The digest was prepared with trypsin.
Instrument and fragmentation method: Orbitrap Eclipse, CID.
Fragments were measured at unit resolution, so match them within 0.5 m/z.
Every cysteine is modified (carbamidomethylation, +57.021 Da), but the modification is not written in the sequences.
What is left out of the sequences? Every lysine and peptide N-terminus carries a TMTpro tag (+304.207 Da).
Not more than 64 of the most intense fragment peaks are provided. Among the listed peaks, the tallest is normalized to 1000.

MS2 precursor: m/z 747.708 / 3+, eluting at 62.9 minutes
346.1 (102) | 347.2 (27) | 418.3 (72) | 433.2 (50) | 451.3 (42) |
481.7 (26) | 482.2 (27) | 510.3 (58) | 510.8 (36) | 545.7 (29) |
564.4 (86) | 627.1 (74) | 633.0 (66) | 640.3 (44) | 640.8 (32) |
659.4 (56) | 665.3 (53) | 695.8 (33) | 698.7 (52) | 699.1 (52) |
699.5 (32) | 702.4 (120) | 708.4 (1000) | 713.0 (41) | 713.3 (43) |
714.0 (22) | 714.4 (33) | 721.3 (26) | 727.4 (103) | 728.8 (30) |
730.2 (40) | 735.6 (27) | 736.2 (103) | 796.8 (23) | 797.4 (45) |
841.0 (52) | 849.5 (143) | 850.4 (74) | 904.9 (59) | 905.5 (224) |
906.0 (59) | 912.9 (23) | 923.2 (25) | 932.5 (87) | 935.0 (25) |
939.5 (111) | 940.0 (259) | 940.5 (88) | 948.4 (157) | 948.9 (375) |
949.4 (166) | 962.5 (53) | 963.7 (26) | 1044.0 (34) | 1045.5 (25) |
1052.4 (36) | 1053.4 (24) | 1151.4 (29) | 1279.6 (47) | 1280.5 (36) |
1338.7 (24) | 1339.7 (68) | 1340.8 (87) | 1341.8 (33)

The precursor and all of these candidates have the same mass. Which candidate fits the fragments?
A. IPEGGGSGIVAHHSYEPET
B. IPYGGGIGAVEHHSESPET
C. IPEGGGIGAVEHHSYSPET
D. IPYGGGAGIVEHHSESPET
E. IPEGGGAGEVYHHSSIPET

Choice B (IPYGGGIGAVEHHSESPET). For the b and y ions, the match counts are 5 for A, 15 for B, 6 for C, 13 for D and 6 for E.

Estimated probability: 99%
Matched peaks:
346.1,y3+
418.3,b1+
433.2,y4+
640.3,y12++
708.4,b18+++
735.6,b4+
849.5,b6+
850.4,b6+ isotope
904.9,b15++
939.5,b16-H2O++
948.9,b16++
962.5,b7+
963.7,b7+ isotope
1052.4,y9+
1053.4,y9+ isotope
1151.4,y10+
1279.6,y12+
1280.5,y12+ isotope